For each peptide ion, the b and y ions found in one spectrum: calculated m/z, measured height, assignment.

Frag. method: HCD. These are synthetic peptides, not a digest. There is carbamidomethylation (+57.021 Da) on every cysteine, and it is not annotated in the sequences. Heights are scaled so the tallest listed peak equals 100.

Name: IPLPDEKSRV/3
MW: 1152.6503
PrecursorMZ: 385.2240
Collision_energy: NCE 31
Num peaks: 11
211.144 26 b2
274.187 4 y2
309.682 7 y5++
361.219 19 y3
367.196 6 y6++
415.722 90 y7++
472.264 10 y8++
489.314 14 y4
618.357 35 y5
733.384 36 y6
830.437 100 y7

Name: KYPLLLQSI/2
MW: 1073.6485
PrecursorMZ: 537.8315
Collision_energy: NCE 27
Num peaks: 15
132.102 50 y1
219.134 100 y2
292.166 22 b2
347.193 16 y3
364.739 9 b6++
460.277 17 y4
472.284 12 b8++
502.302 17 b4
573.361 5 y5
615.386 83 b5
686.445 5 y6
728.471 62 b6
783.497 21 y7
856.529 62 b7
943.561 33 b8

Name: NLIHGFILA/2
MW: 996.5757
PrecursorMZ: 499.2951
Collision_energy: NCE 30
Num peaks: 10
203.139 38 y2
228.134 7 b2
341.218 3 b3
341.687 3 b6++
478.277 12 b4
535.299 9 b5
682.367 67 b6
770.456 3 y7
795.451 100 b7
908.535 7 b8

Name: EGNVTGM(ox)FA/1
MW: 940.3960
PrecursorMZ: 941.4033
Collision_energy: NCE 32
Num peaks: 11
187.071 15 b2
237.123 61 y2
301.114 100 b3
384.159 47 y3
400.183 24 b4
441.180 22 y4
501.230 39 b5
542.228 25 y5
558.252 25 b6
641.296 28 y6
705.287 19 b7